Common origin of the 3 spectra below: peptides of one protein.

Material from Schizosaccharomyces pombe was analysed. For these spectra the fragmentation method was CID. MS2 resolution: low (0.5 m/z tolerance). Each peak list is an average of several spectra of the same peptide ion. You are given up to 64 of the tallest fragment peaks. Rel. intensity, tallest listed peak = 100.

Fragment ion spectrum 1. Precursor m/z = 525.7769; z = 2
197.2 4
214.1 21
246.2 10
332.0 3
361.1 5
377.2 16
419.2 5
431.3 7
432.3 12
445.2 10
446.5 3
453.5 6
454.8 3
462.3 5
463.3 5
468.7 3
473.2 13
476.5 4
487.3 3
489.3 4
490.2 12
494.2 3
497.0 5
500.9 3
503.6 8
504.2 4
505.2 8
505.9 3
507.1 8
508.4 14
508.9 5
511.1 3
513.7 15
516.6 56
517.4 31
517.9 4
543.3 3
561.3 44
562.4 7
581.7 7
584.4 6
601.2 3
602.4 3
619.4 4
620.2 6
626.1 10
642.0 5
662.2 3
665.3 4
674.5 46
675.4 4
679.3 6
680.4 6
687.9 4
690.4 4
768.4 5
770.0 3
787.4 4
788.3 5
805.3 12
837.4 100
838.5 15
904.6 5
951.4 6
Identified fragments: y2 +VK = 246.2 | y4 +AD = 432.3 | y5 +E = 561.3 | y6 +L = 674.5 | y7 +Y = 837.4 | y7^2 = 419.2 | y8 +N = 951.4 | b2 +VN = 214.1 | b3 +Y = 377.2 | b4 +L = 490.2 | b5 +E = 619.4 | b6 +A = 690.4 | b7 +D = 805.3 | y5-H2O = 543.3 | b2-NH3 = 197.2 | b4-NH3 = 473.2 | b5-H2O = 601.2 | b7-H2O = 787.4 | b7-NH3 = 788.3 | a4 = 462.3 | parent-H2O^2 = 516.6 | y5+i = 562.4 | y6+i = 675.4 | y7+i = 838.5
Best match: VNYLEADVK [near certain]

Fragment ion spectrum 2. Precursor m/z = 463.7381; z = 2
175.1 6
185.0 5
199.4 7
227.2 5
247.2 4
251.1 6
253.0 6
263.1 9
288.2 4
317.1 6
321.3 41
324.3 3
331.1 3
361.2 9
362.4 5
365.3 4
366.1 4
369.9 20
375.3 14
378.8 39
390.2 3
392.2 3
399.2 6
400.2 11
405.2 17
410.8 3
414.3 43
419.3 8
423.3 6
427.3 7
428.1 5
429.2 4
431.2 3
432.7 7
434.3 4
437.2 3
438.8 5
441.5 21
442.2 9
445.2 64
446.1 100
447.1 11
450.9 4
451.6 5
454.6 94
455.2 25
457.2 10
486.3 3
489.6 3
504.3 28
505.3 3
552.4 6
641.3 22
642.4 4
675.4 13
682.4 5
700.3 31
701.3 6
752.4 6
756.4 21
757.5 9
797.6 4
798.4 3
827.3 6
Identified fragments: y1 +R = 175.1 | y2 +I = 288.2 | y3 +S = 375.3 | y4 +E = 504.3 | y5 +H = 641.3 | y5^2 = 321.3 | y6 +D = 756.4 | y6^2 = 378.8 | y7 +A = 827.3 | y7^2 = 414.3 | b4 = 423.3 | b5 +E = 552.4 | b7 +SI = 752.4 | y4-H2O = 486.3 | y6-H2O^2 = 369.9 | b4-H2O = 405.2 | parent-H2O^2 = 454.6 | y4+i = 505.3 | y5+i = 642.4 | y6+i = 757.5
Best match: VADHESIR [near certain]

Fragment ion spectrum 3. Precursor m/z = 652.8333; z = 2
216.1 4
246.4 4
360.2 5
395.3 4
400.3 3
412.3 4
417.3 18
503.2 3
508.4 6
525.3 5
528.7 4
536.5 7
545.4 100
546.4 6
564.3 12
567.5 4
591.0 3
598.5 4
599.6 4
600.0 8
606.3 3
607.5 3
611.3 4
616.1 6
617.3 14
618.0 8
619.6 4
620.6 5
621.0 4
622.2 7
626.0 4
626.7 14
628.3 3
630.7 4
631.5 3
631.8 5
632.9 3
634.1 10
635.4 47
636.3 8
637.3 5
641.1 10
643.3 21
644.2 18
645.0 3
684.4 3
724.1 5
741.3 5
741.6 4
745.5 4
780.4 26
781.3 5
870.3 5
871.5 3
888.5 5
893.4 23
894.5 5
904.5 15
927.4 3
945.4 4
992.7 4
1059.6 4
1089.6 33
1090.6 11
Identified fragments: y3 +NAR = 360.2 | y4 +G = 417.3 | y5 +F = 564.3 | y7 +ES = 780.4 | y8 +L = 893.4 | y10 +PV = 1089.6 | y10^2 = 545.4 | b2 +TN = 216.1 | b4 +PV = 412.3 | b5 +L = 525.3 | b8 +ESF = 888.5 | b9 +G = 945.4 | b10 +N = 1059.6 | y4-NH3 = 400.3 | b4-NH3 = 395.3 | b5-NH3 = 508.4 | b9-H2O = 927.4 | y7+i = 781.3 | y8+i = 894.5 | y10+i = 1090.6
Best match: TNPVLESFGNAR [near certain]

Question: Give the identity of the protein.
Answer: Myosin type-2 heavy chain 1 (myo2, Q9USI6).